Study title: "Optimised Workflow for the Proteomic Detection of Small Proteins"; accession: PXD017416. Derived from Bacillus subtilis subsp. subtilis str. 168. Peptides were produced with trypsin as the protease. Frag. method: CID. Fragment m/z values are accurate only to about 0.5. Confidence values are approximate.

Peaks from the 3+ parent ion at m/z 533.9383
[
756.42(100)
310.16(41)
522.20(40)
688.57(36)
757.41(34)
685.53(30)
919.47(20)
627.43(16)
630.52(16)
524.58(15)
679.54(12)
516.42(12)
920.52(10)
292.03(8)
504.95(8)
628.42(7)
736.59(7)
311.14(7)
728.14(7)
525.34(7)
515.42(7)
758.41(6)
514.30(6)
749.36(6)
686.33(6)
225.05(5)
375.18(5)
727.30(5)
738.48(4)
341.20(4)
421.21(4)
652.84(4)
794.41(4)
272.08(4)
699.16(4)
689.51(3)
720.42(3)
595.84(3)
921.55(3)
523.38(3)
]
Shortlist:
* SHANIGTIGH[Carbamidomethyl]VDHGK, probability 45%
* SHANIGTIGHVD[Carbamidomethyl]HGK, probability 20%
* anything else, probability 35%
The site of the modification is ambiguous.
Fragment annotation, assuming the first:
- 225.05: b2
- 375.18: y6^2+
- 595.84: y11^2+
- 630.52: b12^2+
- 652.84: y12^2+
- 679.54: y13-18^2+
- 688.57: y13^2+
- 727.30: b14^2+
- 749.36: y6
- 794.41: b8
- 919.47: y8
- 920.52: y8 isotope